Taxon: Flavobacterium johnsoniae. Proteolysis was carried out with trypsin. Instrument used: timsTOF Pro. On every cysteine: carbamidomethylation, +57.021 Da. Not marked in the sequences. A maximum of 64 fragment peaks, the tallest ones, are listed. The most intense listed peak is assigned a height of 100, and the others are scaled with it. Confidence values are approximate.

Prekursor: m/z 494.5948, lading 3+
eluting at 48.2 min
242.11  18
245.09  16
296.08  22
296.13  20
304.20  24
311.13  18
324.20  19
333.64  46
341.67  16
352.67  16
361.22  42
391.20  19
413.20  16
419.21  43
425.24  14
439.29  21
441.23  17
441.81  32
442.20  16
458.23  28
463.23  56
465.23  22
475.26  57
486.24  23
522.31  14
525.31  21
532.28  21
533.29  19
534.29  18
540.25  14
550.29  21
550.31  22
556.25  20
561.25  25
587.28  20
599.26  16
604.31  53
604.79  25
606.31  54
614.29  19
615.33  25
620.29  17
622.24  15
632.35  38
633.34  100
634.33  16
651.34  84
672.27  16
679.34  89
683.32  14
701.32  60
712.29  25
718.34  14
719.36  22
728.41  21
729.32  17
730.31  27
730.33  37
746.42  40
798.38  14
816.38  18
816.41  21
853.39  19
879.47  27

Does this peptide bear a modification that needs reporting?
None.

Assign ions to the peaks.
361.22 y3, 419.21 b4-H2O, 458.23 y4-NH3, 475.26 y4, 532.28 b5-H2O, 550.29 b5, 587.28 y5-NH3, 604.31 y5, 604.79 b11(2+), 633.34 b6-H2O, 651.34 b6, 701.32 y6-NH3, 718.34 y6, 746.42 b7-H2O

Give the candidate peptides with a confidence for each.
EGIHLTLNENSVR (confident, 99%)

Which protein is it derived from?
Outer membrane protein OmpA (SAMN05444388_103241, A0A1M5KWV7), residues 102 to 114.

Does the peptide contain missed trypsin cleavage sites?
The peptide contains none.